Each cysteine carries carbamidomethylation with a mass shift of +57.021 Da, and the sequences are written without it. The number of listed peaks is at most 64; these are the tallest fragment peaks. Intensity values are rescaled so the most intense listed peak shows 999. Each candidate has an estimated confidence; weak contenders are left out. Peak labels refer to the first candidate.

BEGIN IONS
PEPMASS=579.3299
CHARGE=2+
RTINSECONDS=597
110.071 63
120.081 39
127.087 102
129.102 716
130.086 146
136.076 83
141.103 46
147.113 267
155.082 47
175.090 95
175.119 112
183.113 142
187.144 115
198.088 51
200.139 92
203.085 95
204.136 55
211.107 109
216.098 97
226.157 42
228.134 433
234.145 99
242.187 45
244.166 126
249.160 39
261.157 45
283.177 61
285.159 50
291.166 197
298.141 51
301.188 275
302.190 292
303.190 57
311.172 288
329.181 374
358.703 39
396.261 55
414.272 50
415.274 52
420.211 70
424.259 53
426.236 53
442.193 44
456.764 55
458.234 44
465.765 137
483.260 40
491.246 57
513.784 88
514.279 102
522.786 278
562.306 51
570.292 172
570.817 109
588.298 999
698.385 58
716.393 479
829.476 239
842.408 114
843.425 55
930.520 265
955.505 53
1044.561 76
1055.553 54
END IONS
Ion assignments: y1-H2O = 129.102, y1-NH3 = 130.086, y1 = 147.113, internal NT-H2O = 198.088, a2 = 200.139, b2-NH3 = 211.107, internal NT = 216.098, internal KP = 226.157, b2 = 228.134, y2 = 234.145, internal IK = 242.187, y3 = 291.166, internal PAE = 298.141, a3 = 301.188, b3-H2O = 311.172, b3 = 329.181, y7^2 = 358.703, y4 = 420.211, b4-H2O = 424.259, internal KPAE = 426.236, internal PAEGS = 442.193, y9-H2O^2 = 456.764, y9^2 = 465.765, y5 = 491.246, y10-H2O^2 = 513.784, y10-NH3^2 = 514.279, y10^2 = 522.786, y6-H2O = 570.292, precursor-NH3^2 = 570.817, y6 = 588.298, y7-H2O = 698.385, y7 = 716.393, y8 = 829.476, y9 = 930.520, y10 = 1044.561
Suggested sequence: LNTIKPAEGSK
Estimated confidence: 0.99
PTMs: none
Molecular formula: C50H88N14O17
Explained intensity: 75%
Observed mass: 1156.645 Da
Residues whose order the peaks leave open: none

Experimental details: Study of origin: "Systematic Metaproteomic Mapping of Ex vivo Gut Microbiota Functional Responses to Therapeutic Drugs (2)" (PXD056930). The sample: organism: human gut metagenome; material: feces (ex vivo cultured gut microbiota). The protease used was trypsin. Instrument: Orbitrap Exploris 480, HCD.